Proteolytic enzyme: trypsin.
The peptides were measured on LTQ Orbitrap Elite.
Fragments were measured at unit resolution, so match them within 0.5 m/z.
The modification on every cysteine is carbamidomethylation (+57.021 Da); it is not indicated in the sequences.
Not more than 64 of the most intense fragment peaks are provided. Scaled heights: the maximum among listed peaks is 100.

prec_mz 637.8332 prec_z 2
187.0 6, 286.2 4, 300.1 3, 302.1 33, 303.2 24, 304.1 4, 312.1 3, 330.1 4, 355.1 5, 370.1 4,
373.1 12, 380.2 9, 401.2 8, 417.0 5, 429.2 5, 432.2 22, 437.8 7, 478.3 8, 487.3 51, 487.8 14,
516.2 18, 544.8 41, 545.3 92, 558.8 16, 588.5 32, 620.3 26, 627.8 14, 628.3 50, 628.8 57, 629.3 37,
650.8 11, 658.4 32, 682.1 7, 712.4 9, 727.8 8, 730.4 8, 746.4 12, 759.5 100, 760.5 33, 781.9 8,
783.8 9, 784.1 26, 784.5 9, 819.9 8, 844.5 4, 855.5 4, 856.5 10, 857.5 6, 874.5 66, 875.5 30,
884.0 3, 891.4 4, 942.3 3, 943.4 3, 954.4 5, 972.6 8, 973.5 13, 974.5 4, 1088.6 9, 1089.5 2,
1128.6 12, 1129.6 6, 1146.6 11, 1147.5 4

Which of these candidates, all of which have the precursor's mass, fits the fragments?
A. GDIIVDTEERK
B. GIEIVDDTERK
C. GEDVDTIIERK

GEDVDTIIERK, choice C.

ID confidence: 0.99
Fragment ions: 303.2 [y2 +RK], 432.2 [y3 +E], 545.3 [y4 +I], 658.4 [y5 +I], 759.5 [y6 +T], 380.2 [y6^2+], 874.5 [y7 +D], 437.8 [y7^2+], 973.5 [y8 +V], 487.3 [y8^2+], 1088.6 [y9 +D], 544.8 [y9^2+], 187.0 [b2 +GE], 302.1 [b3 +D], 401.2 [b4 +V], 516.2 [b5 +D], 730.4 [b7 +TI], 972.6 [b9 +IE], 1128.6 [b10 +R], 286.2 [y2-NH3], 856.5 [y7-H2O], 478.3 [y8-H2O^2+], 712.4 [b7-H2O], 954.4 [b9-H2O], 373.1 [a4], 628.8 [precursor-H2O^2+], 760.5 [y6 M+1], 875.5 [y7 M+1], 974.5 [y8 M+1], 1089.5 [y9 M+1], 1129.6 [b10 M+1]